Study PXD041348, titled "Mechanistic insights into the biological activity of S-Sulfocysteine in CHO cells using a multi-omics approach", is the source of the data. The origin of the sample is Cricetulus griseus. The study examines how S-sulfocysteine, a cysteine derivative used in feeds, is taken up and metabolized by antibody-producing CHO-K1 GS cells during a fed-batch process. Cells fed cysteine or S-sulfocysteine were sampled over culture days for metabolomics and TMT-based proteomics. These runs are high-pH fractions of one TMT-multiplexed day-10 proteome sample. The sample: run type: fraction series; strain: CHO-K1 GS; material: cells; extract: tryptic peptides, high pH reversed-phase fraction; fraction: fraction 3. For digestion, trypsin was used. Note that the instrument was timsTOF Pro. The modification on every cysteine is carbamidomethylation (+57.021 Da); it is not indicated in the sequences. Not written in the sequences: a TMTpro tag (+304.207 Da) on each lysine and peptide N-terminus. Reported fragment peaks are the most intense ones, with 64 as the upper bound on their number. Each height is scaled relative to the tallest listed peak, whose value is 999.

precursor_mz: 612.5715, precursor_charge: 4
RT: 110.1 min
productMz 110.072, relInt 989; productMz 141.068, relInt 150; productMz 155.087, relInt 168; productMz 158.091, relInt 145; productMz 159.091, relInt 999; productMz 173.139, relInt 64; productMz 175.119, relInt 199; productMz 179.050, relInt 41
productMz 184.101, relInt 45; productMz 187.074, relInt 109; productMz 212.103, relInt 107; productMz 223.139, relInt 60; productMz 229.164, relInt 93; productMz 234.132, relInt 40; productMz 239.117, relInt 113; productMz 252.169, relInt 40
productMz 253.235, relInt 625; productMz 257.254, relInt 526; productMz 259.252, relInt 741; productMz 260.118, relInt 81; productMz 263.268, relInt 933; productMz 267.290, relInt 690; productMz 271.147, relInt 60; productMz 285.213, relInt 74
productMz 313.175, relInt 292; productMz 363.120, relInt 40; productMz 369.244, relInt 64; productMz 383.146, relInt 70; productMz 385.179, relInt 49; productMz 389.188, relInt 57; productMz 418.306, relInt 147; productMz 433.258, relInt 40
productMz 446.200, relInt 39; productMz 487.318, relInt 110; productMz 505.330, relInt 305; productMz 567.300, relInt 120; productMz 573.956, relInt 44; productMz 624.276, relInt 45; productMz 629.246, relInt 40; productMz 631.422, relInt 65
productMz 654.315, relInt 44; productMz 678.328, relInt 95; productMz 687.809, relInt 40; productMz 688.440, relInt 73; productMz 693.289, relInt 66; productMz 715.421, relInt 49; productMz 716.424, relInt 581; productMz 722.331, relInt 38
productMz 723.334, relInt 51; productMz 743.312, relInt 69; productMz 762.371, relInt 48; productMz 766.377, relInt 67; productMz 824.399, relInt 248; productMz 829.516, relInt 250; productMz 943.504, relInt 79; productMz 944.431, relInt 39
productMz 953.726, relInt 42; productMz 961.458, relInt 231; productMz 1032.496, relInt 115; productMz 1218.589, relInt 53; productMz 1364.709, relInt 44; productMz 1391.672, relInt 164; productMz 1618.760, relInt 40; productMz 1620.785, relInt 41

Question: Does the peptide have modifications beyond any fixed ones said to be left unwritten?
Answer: The answer is no.

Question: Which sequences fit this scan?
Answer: LSPGGLLADTWAHQEGTHPR
Reliability: 99%
Other possibilities: none

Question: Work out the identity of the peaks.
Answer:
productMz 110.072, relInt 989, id imm(H); productMz 141.068, relInt 150, id ?; productMz 155.087, relInt 168, id ?; productMz 158.091, relInt 145, id y_1-NH3; productMz 159.091, relInt 999, id imm(W); productMz 173.139, relInt 64, id ?; productMz 175.119, relInt 199, id y_1; productMz 179.050, relInt 41, id ?
productMz 184.101, relInt 45, id ?; productMz 187.074, relInt 109, id ?; productMz 212.103, relInt 107, id internal-PGG; productMz 223.139, relInt 60, id ?; productMz 229.164, relInt 93, id ?; productMz 234.132, relInt 40, id ?; productMz 239.117, relInt 113, id ?; productMz 252.169, relInt 40, id ?
productMz 253.235, relInt 625, id ?; productMz 257.254, relInt 526, id ?; productMz 259.252, relInt 741, id ?; productMz 260.118, relInt 81, id ?; productMz 263.268, relInt 933, id ?; productMz 267.290, relInt 690, id ?; productMz 271.147, relInt 60, id ?; productMz 285.213, relInt 74, id ?
productMz 313.175, relInt 292, id ?; productMz 363.120, relInt 40, id ?; productMz 369.244, relInt 64, id ?; productMz 383.146, relInt 70, id ?; productMz 385.179, relInt 49, id ?; productMz 389.188, relInt 57, id ?; productMz 418.306, relInt 147, id ?; productMz 433.258, relInt 40, id ?
productMz 446.200, relInt 39, id ?; productMz 487.318, relInt 110, id b_2-H2O; productMz 505.330, relInt 305, id b_2; productMz 567.300, relInt 120, id y_5; productMz 573.956, relInt 44, id ?; productMz 624.276, relInt 45, id ?; productMz 629.246, relInt 40, id ?; productMz 631.422, relInt 65, id ?
productMz 654.315, relInt 44, id ?; productMz 678.328, relInt 95, id y_6-H2O; productMz 687.809, relInt 40, id ?; productMz 688.440, relInt 73, id ?; productMz 693.289, relInt 66, id ?; productMz 715.421, relInt 49, id ?; productMz 716.424, relInt 581, id b_5; productMz 722.331, relInt 38, id ?
productMz 723.334, relInt 51, id ?; productMz 743.312, relInt 69, id ?; productMz 762.371, relInt 48, id ?; productMz 766.377, relInt 67, id ?; productMz 824.399, relInt 248, id y_7; productMz 829.516, relInt 250, id b_6; productMz 943.504, relInt 79, id ?; productMz 944.431, relInt 39, id y_8-NH3
productMz 953.726, relInt 42, id ?; productMz 961.458, relInt 231, id y_8; productMz 1032.496, relInt 115, id y_9; productMz 1218.589, relInt 53, id ?; productMz 1364.709, relInt 44, id ?; productMz 1391.672, relInt 164, id ?; productMz 1618.760, relInt 40, id y_14; productMz 1620.785, relInt 41, id ?

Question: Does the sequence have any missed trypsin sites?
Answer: No site was missed.

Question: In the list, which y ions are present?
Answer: y1, y5, y7, y8, y9 and y14.

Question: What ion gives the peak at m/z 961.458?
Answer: mz=961.458; ion=y_8; description=the last 8 residues (HQEGTHPR), charge 1+

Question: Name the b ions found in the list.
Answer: b2, b5 and b6.